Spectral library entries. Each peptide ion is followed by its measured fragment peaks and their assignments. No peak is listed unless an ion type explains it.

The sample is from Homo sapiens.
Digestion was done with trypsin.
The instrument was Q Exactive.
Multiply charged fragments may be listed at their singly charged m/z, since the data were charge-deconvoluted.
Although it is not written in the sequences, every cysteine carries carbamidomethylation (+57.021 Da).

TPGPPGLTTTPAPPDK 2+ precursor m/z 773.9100
129.103[30] [y1-H2O]
130.086[11] [y1-NH3]
147.113[23] [y1]
171.113[26] [a2]
199.109[10] [b2]
228.135[19] [a3]
310.139[35] [int. PPD]
341.182[39] [y3-H2O]
359.194[20] [y3]
438.235[21] [y4-H2O]
456.245[100] [y4]
509.276[10] [y5-H2O]
527.283[11] [y5]
624.336[25] [y6]
927.480[18] [y9]
1097.596[10] [y11]
1194.640[43] [y12]
1291.689[67] [y13]
Certainty: 99%

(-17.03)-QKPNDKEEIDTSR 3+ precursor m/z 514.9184
101.071[18] [Q immonium]
102.056[35] [E immonium]
112.087[17] [R-NH3 immonium]
158.092[16] [y1-NH3]
175.120[92] [y1]
222.124[36] [b2-H2O]
226.119[20] [b4 2+]
240.135[92] [b2]
262.152[18] [y2]
327.131[26] [int. PND]
363.200[83] [y3]
478.227[100] [y4]
566.254[26] [b5]
591.312[49] [y5]
643.308[10] [y11-H2O 2+]
643.803[10] [y11-NH3 2+]
702.346[19] [y6-H2O]
713.312[13] [int. PNDKEE]
720.354[52] [y6]
831.391[10] [y7-H2O]
849.397[46] [y7]
977.498[24] [y8]
1092.519[24] [y9]
1206.562[25] [y10]
1303.616[98] [y11]
Certainty: 99%

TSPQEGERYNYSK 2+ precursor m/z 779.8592
101.072[3] [Q immonium]
129.103[25] [y1-H2O]
130.087[10] [y1-NH3]
136.076[8] [Y immonium]
147.113[14] [y1]
161.093[12] [a2]
189.088[6] [b2]
198.124[7] [int. PQ-CO]
216.135[5] [y2-H2O]
226.119[26] [int. PQ]
234.145[18] [y2]
258.109[2] [int. QE]
278.113[3] [int. YN]
355.162[11] [int. PQE]
397.209[7] [y3]
511.253[2] [y4]
628.292[2] [y10-H2O 2+]
676.817[5] [y11-H2O 2+]
697.327[2] [int. PQEGER]
729.344[5] [y12 2+]
830.414[5] [y6]
999.447[7] [y8-NH3]
1016.481[13] [y8]
1145.521[24] [y9]
1162.507[5] [b10]
1256.557[13] [y10-NH3]
1273.582[12] [y10]
1297.581[5] [a11]
1325.583[4] [b11]
1353.613[16] [y11-NH3]
1370.635[100] [y11]
1439.645[3] [y12-H2O]
1558.719[21] [precursor]
Certainty: 99%

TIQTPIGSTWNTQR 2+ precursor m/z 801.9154
101.071[44] [Q immonium]
159.092[4] [W immonium]
171.113[10] [int. IG]
175.119[27] [y1]
181.098[4] [int. TP-H2O]
183.149[24] [int. PI-CO]
187.144[86] [a2]
199.108[14] [int. TP]
202.118[11] [int. QT-CO]
211.145[8] [int. PI]
212.103[29] [int. QT-H2O]
215.139[29] [b2]
216.098[6] [int. NT]
230.114[29] [int. QT]
242.150[4] [int. IQ]
303.176[4] [y2]
343.198[23] [b3]
404.222[6] [y3]
444.245[6] [b4]
518.272[8] [y4]
686.336[5] [y5-H2O]
704.346[7] [y5]
805.391[7] [y6]
892.421[13] [y7]
949.448[61] [y8]
1062.538[10] [y9]
1141.577[4] [y10-H2O]
1142.541[4] [y10-NH3]
1159.584[100] [y10]
1260.621[11] [y11]
Certainty: 99%